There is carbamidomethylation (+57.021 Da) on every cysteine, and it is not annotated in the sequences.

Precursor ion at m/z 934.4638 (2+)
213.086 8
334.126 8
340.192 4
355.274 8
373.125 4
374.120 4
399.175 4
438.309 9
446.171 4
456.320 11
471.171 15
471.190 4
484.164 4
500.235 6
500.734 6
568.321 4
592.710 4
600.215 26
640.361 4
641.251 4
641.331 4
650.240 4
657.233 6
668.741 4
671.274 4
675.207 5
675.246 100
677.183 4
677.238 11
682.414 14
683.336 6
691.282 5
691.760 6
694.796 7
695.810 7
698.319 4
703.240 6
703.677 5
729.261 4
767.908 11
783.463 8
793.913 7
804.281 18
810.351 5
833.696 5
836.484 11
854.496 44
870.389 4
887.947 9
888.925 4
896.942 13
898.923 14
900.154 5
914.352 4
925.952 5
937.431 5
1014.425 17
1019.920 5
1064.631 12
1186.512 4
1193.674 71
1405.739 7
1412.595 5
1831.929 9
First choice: KILTPETAPLEPDEEEG 0.99
Precursor mass error: +1.7 ppm
Share of listed intensity explained: 68%
Bond coverage: 10 of 16
Protein's organism: Caulobacter vibrioides
Residues whose order the peaks leave open: K1-L3, P5-E6, P9-L10, P12-D13
Assigned peaks:
213.086 int PD
334.126 y3
355.274 b3
374.120 int DEE
438.309 b4-H2O
456.320 b4
471.171 int EPDE
600.215 int PDEEE
657.233 y6-H2O
675.246 y6
682.414 b6
767.908 b14^2+
783.463 b7
804.281 y7
836.484 b8-H2O
854.496 b8
887.947 b16-H2O^2+
896.942 b16^2+
925.952 precursor-NH3^2+
1014.425 y9
1064.631 b10
1186.512 y11
1193.674 b11
1405.739 b13
1412.595 y13

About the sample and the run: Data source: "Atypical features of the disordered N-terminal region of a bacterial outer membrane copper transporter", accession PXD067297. Species of origin: Caulobacter vibrioides NA1000. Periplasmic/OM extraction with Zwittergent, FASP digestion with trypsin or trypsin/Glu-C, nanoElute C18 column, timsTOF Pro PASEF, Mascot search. Sample details: strain: NA1000; medium: PYE. The sample was digested using trypsin. Note that the instrument was timsTOF Pro.